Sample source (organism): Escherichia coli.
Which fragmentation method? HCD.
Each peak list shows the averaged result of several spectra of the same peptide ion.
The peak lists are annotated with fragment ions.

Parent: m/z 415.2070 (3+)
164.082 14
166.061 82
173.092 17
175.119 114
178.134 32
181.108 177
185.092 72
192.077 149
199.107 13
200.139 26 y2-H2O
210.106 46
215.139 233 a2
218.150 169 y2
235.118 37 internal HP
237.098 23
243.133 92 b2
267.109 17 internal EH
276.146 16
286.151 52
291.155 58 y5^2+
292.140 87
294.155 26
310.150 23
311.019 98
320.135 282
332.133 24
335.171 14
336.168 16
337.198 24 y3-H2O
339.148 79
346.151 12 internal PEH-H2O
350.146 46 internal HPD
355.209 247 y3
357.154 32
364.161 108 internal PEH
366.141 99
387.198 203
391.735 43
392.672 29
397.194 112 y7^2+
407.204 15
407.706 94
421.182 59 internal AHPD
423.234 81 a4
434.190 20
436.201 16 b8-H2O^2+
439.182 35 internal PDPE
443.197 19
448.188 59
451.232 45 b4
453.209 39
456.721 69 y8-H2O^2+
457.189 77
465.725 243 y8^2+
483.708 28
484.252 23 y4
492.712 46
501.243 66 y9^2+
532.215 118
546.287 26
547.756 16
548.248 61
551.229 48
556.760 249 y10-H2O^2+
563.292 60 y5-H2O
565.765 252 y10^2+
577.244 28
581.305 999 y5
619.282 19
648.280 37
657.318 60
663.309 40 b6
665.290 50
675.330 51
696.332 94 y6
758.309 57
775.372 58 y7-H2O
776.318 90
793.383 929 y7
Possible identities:
1. IEAHPDPEHAK: 99%
Modifications: none; Elemental formula: C54H82N16O18; Share of listed intensity explained: 61%; Cleavages seen: 9 of 10; Organism: Escherichia coli; Stretches of unproven order: A10-K11